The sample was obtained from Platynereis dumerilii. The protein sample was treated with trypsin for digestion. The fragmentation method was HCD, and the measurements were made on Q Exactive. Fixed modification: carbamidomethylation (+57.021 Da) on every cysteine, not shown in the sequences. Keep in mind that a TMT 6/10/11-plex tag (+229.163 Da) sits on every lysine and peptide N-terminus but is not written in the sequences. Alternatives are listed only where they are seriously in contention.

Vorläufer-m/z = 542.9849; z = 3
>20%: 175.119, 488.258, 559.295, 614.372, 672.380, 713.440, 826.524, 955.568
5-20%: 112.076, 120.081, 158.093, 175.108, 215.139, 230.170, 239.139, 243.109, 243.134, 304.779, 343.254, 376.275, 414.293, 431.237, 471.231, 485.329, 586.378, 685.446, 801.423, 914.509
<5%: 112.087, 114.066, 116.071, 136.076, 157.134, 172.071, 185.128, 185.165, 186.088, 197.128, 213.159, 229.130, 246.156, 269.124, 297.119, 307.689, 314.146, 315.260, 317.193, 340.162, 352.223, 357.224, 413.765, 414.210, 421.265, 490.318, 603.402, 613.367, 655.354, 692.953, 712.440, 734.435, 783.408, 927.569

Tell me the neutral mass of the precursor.
Taking the proton mass 1.00728 off the m/z and then multiplying by 3 gives 1625.933 Da.

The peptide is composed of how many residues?
Residue count: 14.

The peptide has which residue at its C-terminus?
That is arginine (R).

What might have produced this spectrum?
LAAEVLELAGNAAR
Estimated probability: 99%

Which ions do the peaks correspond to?
112.087: imm(R-NH3) | 157.134: int. LA-CO | 158.093: y1-NH3 | 172.071: int. GN | 175.119: y1 | 185.128: int. LA | 185.165: int. VL-CO | 186.088: int. NA | 213.159: int. VL | 215.139: int. LE-CO | 229.130: y2-NH3 | 230.170: cleaved tag | 243.109: int. AGN | 243.134: int. LE | 246.156: y2 | 314.146: int. AGNA | 315.260: a1 | 317.193: y3 | 343.254: b1 | 414.210: y4-NH3 | 414.293: b2 | 431.237: y4 | 471.231: y5-NH3 | 485.329: b3 | 488.258: y5 | 559.295: y6 | 586.378: a4 | 614.372: b4 | 655.354: y7-NH3 | 672.380: y7 | 685.446: a5 | 713.440: b5 | 783.408: y8-H2O | 801.423: y8 | 826.524: b6 | 914.509: y9 | 927.569: a7 | 955.568: b7